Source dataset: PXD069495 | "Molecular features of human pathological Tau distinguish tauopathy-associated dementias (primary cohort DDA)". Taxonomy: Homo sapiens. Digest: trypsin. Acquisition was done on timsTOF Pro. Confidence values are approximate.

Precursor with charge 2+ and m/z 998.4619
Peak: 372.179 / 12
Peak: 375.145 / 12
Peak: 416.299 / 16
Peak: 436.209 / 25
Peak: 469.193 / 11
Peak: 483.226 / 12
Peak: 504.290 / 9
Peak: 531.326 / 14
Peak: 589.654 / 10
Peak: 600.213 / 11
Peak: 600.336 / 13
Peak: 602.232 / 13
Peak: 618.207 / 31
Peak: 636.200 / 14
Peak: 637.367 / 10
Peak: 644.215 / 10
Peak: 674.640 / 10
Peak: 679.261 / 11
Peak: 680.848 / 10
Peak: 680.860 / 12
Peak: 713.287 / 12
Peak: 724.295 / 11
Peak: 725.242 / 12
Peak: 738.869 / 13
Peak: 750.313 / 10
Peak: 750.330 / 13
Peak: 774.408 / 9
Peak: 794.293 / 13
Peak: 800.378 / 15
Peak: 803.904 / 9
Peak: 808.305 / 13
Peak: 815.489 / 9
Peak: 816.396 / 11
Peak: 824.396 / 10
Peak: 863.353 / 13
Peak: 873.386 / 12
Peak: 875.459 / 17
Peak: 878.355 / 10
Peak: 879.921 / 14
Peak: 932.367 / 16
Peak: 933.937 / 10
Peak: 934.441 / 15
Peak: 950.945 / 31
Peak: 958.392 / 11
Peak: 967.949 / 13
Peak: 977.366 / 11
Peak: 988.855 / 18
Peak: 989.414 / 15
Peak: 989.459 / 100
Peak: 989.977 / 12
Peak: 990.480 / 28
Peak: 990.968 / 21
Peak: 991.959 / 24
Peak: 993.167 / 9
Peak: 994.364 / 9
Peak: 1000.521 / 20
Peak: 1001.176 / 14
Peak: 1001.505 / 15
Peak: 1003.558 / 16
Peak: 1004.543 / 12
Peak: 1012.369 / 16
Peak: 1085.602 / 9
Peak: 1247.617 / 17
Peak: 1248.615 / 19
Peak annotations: y3 = 416.299, y4 = 531.326, y6 = 774.408, y7 = 875.459, y8 = 1003.558, y10 = 1247.617, y11²⁺ = 680.860, y15²⁺ = 933.937, b7 = 878.355, b5-H2O = 618.207, b12-H2O²⁺ = 724.295, prec-H2O²⁺ = 989.459, y15²⁺ M+1 = 934.441, y10 M+1 = 1248.615
Sequence: EFDEDLEDKTENDKIR, 99%
Chemical formula: C83H130N22O35 | Bond coverage: 9 of 15 | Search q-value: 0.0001 | Protein: Neuronal-specific septin-3 (SEPTIN3, Q9UH03) | Taxon: Homo sapiens